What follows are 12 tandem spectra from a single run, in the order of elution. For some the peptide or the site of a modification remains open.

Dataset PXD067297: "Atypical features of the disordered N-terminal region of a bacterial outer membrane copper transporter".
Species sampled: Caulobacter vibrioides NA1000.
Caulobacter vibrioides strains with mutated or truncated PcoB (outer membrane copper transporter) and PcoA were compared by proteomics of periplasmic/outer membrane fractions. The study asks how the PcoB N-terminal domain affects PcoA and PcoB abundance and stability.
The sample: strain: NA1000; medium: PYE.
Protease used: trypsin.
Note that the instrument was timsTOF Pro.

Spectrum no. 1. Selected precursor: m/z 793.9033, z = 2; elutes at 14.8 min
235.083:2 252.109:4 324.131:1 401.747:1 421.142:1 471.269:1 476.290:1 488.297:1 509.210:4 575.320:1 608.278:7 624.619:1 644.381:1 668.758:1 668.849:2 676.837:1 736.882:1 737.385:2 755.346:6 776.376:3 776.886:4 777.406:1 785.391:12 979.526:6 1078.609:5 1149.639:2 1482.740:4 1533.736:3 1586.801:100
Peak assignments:
ion	m/z
y4	488.297
y6 +GV	644.381
y9 +FST	979.526
y10 +V	1078.609
y11 +A	1149.639
y11^2	575.320
y14^2 +HGE	736.882
b2 +NH	252.109
b5 +GEA	509.210
b6 +V	608.278
b7 +F	755.346
y4-17	471.269
b2-17	235.083
b4-17	421.142
parent-17^2	785.391
parent	1586.801
int HGE	324.131
y14^2 iso1	737.385
Putative peptide: NHGEAVFSTGVAK(+57.02)GR
P(correct): 0.70

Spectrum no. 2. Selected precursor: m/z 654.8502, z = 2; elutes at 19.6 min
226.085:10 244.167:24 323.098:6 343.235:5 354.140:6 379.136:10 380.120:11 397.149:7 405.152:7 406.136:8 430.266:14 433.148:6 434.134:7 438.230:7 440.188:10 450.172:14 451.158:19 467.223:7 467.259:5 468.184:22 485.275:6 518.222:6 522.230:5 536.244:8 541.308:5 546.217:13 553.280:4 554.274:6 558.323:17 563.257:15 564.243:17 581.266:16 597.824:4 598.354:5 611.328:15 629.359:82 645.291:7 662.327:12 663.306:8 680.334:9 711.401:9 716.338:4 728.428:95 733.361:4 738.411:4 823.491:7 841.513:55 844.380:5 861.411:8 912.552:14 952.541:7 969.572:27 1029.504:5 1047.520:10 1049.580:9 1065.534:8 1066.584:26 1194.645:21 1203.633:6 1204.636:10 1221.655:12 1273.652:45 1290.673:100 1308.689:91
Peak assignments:
ion	m/z
y2 +PK	244.167
y3 +V	343.235
y4 +S	430.266
y5 +Q	558.323
y6 +A	629.359
y7 +V	728.428
y8 +I	841.513
y9 +A	912.552
y10 +G	969.572
y11 +N(-17.03)	1066.584
y12 +Q	1194.645
y12^2	597.824
b4	397.149
b5 +A	468.184
b6 +I	581.266
b7 +V	680.334
b11	1065.534
y7-17	711.401
y10-17	952.541
b2-17	226.085
b3-17	323.098
b4-18	379.136
b4-17	380.120
b5-18	450.172
b5-17	451.158
b6-18	563.257
b6-17	564.243
b7-18	662.327
b7-17	663.306
b8-18	733.361
b9-18	861.411
b11-18	1047.520
a5	440.188
parent	1308.689
int QN(-17.03)GA	354.140
Putative peptide: NQN(-17.03)GAIVAQSVPK
P(correct): 0.60
Other contenders: N(-17.03)QNGAIVAQSVPK (prob. 0.10)
The peaks do not settle the modification site.

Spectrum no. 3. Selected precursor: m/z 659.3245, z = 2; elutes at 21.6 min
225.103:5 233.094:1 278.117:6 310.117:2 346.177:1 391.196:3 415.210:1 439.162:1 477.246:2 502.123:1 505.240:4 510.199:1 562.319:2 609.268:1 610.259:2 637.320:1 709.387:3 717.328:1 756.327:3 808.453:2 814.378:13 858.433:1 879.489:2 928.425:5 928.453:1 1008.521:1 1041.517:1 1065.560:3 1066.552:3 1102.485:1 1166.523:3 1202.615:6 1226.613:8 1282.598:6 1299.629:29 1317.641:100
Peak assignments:
ion	m/z
y6	562.319
y7 +F	709.387
y8 +V	808.453
y9 +A	879.489
y10 +E	1008.521
y11 +G	1065.560
y12 +H	1202.615
b3 +N(+0.98)HG	310.117
b4 +E	439.162
b5 +A	510.199
b6 +V	609.268
b7 +F	756.327
parent	1317.641
Putative peptide: N(+0.98)HGEAVFSTGVAK
P(correct): 0.90
Chemical formula: C57H88N16O20
Theoretical neutral mass: 1316.6361 Da
Precursor error: -1.2 ppm
Bond coverage: 7 of 12
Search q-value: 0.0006
From protein: TonB-dependent receptor (CCNA_03249, A0A0H3CBW4)
Organism: Caulobacter vibrioides

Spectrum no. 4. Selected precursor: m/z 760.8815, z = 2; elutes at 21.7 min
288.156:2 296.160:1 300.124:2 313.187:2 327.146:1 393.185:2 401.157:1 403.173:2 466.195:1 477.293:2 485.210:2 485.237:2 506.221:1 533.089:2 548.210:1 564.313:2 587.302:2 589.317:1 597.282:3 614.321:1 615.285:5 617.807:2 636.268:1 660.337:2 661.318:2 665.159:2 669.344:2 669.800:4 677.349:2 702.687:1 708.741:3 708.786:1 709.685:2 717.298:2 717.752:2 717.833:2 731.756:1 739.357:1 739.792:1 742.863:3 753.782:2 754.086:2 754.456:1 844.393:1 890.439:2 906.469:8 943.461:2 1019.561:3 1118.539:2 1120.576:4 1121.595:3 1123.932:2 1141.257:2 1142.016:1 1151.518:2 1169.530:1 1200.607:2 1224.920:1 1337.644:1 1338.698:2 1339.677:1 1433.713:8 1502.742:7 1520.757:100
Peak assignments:
ion	m/z
y6	677.349
y8 +TQ	906.469
y9 +I	1019.561
y10 +T	1120.576
y13 +PN(+0.98)T	1433.713
b3 +SPN(+0.98)	300.124
b4 +T	401.157
b6 +TI	615.285
b8 +TQ	844.393
y6-17	660.337
b6-18	597.282
a6	587.302
Putative peptide: SPN(+0.98)TTITQNSLTSR
P(correct): 0.70

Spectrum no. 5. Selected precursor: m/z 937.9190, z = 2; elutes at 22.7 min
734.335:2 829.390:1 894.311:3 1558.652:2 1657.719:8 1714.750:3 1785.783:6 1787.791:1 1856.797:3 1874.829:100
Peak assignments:
ion	m/z
b14	1558.652
b15 +V	1657.719
b16 +G	1714.750
b17 +A	1785.783
parent	1874.829
Putative peptide: YEDHDAYGAHTLGQVGAA
P(correct): 0.90
Chemical formula: C81H115N23O29
Theoretical neutral mass: 1873.8231 Da
Precursor error: +0.2 ppm
Bond coverage: 4 of 17
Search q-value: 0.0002
From protein: Vitamin B12 receptor (CCNA_01826, A0A0H3C7I0)
Organism: Caulobacter vibrioides

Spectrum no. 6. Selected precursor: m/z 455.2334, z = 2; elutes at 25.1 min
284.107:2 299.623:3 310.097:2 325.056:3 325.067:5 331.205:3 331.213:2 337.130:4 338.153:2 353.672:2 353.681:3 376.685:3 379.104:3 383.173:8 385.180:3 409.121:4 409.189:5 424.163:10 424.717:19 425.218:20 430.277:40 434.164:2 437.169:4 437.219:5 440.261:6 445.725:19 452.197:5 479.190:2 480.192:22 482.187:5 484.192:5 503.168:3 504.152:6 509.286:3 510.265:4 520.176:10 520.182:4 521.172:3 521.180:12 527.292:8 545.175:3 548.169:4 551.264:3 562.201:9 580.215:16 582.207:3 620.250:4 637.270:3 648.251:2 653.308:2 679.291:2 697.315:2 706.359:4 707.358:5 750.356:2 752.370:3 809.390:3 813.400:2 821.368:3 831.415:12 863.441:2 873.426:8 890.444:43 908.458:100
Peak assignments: none
Putative peptide: no reliable match

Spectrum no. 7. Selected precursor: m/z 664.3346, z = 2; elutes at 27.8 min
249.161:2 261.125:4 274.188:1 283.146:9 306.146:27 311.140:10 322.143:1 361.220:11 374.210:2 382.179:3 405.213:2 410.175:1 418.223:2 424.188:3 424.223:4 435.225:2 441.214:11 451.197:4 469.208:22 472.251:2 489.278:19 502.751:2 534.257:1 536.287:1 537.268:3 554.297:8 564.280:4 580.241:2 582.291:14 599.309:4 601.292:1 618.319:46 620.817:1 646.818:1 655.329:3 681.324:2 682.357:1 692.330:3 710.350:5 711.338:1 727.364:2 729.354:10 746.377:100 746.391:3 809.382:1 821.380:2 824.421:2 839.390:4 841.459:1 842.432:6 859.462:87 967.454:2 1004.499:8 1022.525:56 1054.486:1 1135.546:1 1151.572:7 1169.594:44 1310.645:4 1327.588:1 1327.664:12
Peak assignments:
ion	m/z
y2 +VR	274.188
y3 +S	361.220
y4 +Q	489.278
y5 +E	618.319
y6 +Q	746.377
y7 +L	859.462
y8 +Y	1022.525
y9 +F	1169.594
y10^2 +A	620.817
b3 +SAF	306.146
b4 +Y	469.208
b5 +L	582.291
b6 +Q	710.350
b7 +E	839.390
b8 +Q	967.454
b9 +S	1054.486
y4-17	472.251
y5-17	601.292
y6-17	729.354
y7-18	841.459
y7-17	842.432
y9-18	1151.572
b4-18	451.197
b5-18	564.280
b7-18	821.380
b10-18	1135.546
a4	441.214
a5	554.297
a6	682.357
parent-18^2	655.329
parent	1327.664
int FY-28	283.146
int FY	311.140
int AFY	382.179
int YLQ	405.213
int FYL	424.223
int YLQE	534.257
Putative peptide: SAFYLQEQSVR
P(correct): 0.99
Chemical formula: C59H90N16O19
Theoretical neutral mass: 1326.6568 Da
Precursor error: -1.6 ppm
Bond coverage: 9 of 10
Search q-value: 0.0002
From protein: Long-chain fatty acid transport protein (CCNA_02179, A0A0H3CA13)
Organism: Caulobacter vibrioides

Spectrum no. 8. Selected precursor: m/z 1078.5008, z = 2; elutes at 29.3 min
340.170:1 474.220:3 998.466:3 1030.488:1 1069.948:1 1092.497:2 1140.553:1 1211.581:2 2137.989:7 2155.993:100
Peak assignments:
ion	m/z
y9	998.466
y11 +AA	1140.553
y12 +A	1211.581
b5	474.220
parent	2155.993
Putative peptide: GTTDVDSPTAAAAGGTMNYVTR
P(correct): 0.60

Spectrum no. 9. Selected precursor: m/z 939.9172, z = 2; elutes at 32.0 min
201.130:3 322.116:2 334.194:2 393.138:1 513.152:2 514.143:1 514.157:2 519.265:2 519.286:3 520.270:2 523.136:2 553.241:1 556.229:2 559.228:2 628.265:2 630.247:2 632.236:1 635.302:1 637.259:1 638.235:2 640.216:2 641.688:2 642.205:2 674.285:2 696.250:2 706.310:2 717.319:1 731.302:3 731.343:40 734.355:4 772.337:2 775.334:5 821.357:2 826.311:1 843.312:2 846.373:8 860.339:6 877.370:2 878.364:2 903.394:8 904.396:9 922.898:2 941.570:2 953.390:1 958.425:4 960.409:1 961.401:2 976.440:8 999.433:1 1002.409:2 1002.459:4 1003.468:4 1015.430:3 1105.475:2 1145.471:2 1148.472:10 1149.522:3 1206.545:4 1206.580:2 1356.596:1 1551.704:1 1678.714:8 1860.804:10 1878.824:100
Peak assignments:
ion	m/z
y4	519.265
y6 +PD	731.343
y7 +D	846.373
y8 +G	903.394
y9 +V	1002.459
y10 +F	1149.522
y11 +G	1206.545
y14^2 +DNN	775.334
y15 +E	1678.714
b5	559.228
b8 +NGF	877.370
b9 +V	976.440
b11 +GD	1148.472
b8-17	860.339
b9-18	958.425
b10-18	1015.430
parent	1878.824
y8 iso1	904.396
y9 iso1	1003.468
Putative peptide: TVEDNNGFVGDPDWTGR
P(correct): 0.99
Chemical formula: C80H115N23O30
Theoretical neutral mass: 1877.8180 Da
Precursor error: +1.0 ppm
Bond coverage: 10 of 16
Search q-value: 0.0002
From protein: TonB-dependent outer membrane receptor (CCNA_01155, A0A0H3C8S1)
Organism: Caulobacter vibrioides

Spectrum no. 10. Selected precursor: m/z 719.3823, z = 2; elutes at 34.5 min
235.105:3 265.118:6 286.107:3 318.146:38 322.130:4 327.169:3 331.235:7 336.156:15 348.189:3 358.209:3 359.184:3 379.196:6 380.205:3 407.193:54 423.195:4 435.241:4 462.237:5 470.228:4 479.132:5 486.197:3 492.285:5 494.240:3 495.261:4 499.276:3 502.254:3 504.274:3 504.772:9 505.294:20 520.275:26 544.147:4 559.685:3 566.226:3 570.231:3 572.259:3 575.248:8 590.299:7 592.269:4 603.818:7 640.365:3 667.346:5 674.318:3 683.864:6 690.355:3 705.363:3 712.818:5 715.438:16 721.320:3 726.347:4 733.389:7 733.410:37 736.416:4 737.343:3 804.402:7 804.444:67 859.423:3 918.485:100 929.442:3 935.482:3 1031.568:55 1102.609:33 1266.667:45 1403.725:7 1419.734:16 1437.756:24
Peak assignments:
ion	m/z
y3 +LAK	331.235
y5 +SS	505.294
y7 +VQ(+0.98)	733.410
y8 +A	804.444
y9 +N	918.485
y10 +I	1031.568
y11 +A	1102.609
y13^2 +TY	683.864
b3 +ATY	336.156
b4 +A	407.193
b5 +I	520.275
b7 +NA	705.363
y7-18^2	358.209
b3-18	318.146
a4	379.196
a5	492.285
parent	1437.756
int TY	265.118
int YAI	348.189
int YAIN	462.237
Putative peptide: ATYAINAVQ(+0.98)SSLAK
P(correct): 0.98
Chemical formula: C63H104N16O22
Theoretical neutral mass: 1436.7511 Da
Precursor error: -0.7 ppm
Bond coverage: 8 of 13
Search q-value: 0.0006
From protein: TonB accessory protein exbB (exbB, A0A0H3CAE9)
Organism: Caulobacter vibrioides

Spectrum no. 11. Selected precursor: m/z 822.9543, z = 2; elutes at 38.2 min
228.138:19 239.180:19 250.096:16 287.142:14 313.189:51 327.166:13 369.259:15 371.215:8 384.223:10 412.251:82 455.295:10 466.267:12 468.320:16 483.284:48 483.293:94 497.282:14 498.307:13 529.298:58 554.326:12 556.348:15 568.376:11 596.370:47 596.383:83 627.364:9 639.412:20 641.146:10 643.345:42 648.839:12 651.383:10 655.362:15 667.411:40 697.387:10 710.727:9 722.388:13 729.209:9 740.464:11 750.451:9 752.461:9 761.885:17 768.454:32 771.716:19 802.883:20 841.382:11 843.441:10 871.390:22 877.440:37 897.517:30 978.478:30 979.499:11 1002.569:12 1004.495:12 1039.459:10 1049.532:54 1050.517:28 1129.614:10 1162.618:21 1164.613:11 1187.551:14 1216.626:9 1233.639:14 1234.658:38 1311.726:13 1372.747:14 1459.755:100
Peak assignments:
ion	m/z
y5	529.298
y6 +N	643.345
y8 +FS	877.440
y9 +T	978.478
y10 +A	1049.532
y11 +I	1162.618
y12 +A	1233.639
b3 +IAQ	313.189
b4 +V	412.251
b5 +A	483.293
b6 +I	596.383
b7 +A	667.411
b8 +T	768.454
b10 +FS	1002.569
y12-17	1216.626
y14-17^2	722.388
b5-17	466.267
b8-18	750.451
b9-18	897.517
a5	455.295
a8	740.464
Putative peptide: IAQVAIATFSNPN(+0.98)GLK
P(correct): 0.85
Chemical formula: C74H121N19O23
Theoretical neutral mass: 1643.8883 Da
Precursor error: +3.5 ppm
Bond coverage: 8 of 15
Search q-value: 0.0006
From protein: Flagellar hook protein FlgE (flgE, P35806)
Organism: Caulobacter vibrioides

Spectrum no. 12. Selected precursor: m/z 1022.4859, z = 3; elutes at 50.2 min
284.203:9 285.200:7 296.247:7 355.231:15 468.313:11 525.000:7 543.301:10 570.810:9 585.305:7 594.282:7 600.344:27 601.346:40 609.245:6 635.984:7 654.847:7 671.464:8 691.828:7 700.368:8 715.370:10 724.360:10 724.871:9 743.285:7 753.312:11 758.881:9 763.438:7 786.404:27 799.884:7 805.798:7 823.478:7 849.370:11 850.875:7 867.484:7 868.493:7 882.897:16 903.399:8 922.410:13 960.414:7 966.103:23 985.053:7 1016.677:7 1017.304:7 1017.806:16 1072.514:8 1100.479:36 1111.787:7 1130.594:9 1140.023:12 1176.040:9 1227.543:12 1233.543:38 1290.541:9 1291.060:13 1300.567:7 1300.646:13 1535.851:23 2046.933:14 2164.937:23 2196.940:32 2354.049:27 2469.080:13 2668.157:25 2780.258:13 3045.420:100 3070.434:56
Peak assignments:
ion	m/z
y11	1300.646
y12^2 +M(+15.99)	724.360
b10	1072.514
Putative peptide: WVTDGEGDLVVTDVMM(+15.99)PDENVFDVLPR isolated at M+1
P(correct): 0.50
Other contenders: WVTDGEGDLVVTDVM(+15.99)MPDENVFDVLPR isolated at M+1 (prob. 0.10); SSDGYVIGVGANFDVSEAMRGDVQIGYMK (prob. 0.05)